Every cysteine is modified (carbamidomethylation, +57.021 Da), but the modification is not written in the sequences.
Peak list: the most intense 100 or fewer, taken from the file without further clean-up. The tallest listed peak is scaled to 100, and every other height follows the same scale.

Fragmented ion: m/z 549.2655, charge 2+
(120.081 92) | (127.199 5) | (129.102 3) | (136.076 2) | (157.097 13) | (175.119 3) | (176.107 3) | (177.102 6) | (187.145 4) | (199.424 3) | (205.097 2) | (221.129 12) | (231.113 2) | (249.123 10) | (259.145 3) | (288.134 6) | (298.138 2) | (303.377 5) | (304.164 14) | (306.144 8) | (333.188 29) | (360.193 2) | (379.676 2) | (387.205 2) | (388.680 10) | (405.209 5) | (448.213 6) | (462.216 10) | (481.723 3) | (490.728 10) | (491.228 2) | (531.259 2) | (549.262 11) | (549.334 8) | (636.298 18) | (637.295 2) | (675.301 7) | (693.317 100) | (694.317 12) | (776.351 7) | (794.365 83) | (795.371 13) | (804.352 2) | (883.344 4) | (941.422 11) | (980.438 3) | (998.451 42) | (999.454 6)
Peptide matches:
* VGFTGSTDTGR, probability 99%
Theoretical neutral mass: 1096.5149 Da
Matched intensity: 92%
Backbone bonds with an ion: 8 of 10
Precursor neutral mass: 1096.516 Da
Order not shown by the fragments: S6-T7, T9-G10
Labelled peaks: 175.12 = y1; 333.19 = y3; 448.21 = y4; 636.30 = y6; 693.32 = y7; 794.37 = y8; 941.42 = y9; 998.45 = y10; 157.10 = b2; 304.16 = b3; 405.21 = b4; 675.30 = y7-H2O; 776.35 = y8-H2O; 388.68 = y8-H2O++; 462.22 = y9-H2O++; 980.44 = y10-H2O; 490.73 = y10-H2O++; 387.21 = b4-H2O; 531.26 = b6-H2O; 129.10 = a2; 549.26 = p++; 177.10 = int. GF-CO; 205.10 = int. GF; 221.13 = int. FT-CO; 231.11 = int. FT-H2O; 249.12 = int. FT; 288.13 = int. GFT-H2O; 306.14 = int. GFT; 120.08 = Imm-F; 491.23 = y10-H2O++ iso1; 694.32 = y7 iso1; 795.37 = y8 iso1; 999.45 = y10 iso1

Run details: The sample was digested using trypsin. The peptide ions were fragmented by HCD.